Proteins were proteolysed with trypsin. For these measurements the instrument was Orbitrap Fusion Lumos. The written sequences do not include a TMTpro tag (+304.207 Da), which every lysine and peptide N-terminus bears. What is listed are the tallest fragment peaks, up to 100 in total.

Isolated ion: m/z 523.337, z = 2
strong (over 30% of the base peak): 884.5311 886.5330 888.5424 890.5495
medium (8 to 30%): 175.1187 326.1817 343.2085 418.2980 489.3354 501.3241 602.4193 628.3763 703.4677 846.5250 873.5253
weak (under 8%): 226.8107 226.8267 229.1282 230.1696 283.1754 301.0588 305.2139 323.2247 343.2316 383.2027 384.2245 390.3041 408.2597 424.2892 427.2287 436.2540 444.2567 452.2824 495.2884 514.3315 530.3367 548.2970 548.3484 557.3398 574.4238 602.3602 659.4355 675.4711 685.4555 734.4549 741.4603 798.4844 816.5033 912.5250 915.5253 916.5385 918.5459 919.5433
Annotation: 175.1187 (y1 +R), 343.2085 (y3 +PA), 444.2567 (y4 +T), 557.3398 (y5 +L), 628.3763 (y6 +A), 418.2980 (b1 +L), 489.3354 (b2 +A), 602.4193 (b3 +L), 703.4677 (b4 +T), 229.1282 (y2-NH3), 326.1817 (y3-NH3), 427.2287 (y4-NH3), 685.4555 (b4-H2O), 390.3041 (a1), 574.4238 (a3), 675.4711 (a4), 514.3315 (precursor-H2O^2), 305.2139 (tag ion)
Plausible peptides: {"LALTPAR": "near certain"}
Mods: only the fixed ones | Molecular formula: C41[13C]7H85N11[15N]2O12 | Theoretical neutral mass: 1044.6616 Da | Matched intensity: 32% | Backbone bonds with an ion: 5 of 6